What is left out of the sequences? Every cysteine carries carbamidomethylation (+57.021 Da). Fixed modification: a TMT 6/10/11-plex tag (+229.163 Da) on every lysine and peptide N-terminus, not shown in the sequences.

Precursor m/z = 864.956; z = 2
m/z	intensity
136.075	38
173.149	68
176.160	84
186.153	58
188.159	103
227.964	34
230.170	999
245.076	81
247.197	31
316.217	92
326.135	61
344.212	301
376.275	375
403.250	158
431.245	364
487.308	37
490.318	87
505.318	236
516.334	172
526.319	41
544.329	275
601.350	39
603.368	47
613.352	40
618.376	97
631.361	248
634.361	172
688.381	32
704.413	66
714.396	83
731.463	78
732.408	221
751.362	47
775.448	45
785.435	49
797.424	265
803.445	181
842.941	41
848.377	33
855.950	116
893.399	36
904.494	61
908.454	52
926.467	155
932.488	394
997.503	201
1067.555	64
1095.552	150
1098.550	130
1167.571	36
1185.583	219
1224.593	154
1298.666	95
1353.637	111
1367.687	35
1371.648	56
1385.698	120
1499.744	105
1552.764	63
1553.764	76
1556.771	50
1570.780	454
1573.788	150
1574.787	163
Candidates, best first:
  NSLSTAEYEEK [near certain]
Mods: only the fixed ones
Share of listed intensity explained: 76%
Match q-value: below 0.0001
Protein: Tiggrin (Tig, Q9VMD9)
Residues: 1236-1246
Identified fragments: 230.170 -> intact tag, 932.488 -> b7, 376.275 -> y1, 431.245 -> b2, 344.212 -> b1, 544.329 -> b3, 797.424 -> y4, 631.361 -> b4, 505.318 -> y2, 732.408 -> b5, 1185.583 -> y8, 997.503 -> y6, 803.445 -> b6, 634.361 -> y3, 516.334 -> a3, 403.250 -> a2, 926.467 -> y5, 1224.593 -> b9, 1095.552 -> b8, 1098.550 -> y7, 1385.698 -> y10, 855.950 -> p-H2O++, 1353.637 -> b10, 1298.666 -> y9, 316.217 -> a1, 714.396 -> b5-H2O, 704.413 -> a5, 1067.555 -> a8, 904.494 -> a7, 908.454 -> y5-H2O, 785.435 -> b6-H2O, 603.368 -> a4, 775.448 -> a6, 526.319 -> b3-H2O, 613.352 -> b4-H2O, 136.075 -> Imm-Y, 487.308 -> y2-H2O, 1167.571 -> y8-H2O, 1367.687 -> y10-H2O

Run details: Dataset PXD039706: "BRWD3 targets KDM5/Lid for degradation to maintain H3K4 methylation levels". The origin of the sample is Drosophila melanogaster. The sample: material: embryos; time: 18-24 h after egg laying; extract: anti-HA immunoprecipitation; mixed conditions: BRWD3-HA IP and Oregon-R control IP, 3 replicates each. Protease used: trypsin. Spectra from Orbitrap Fusion, fragmentation method HCD.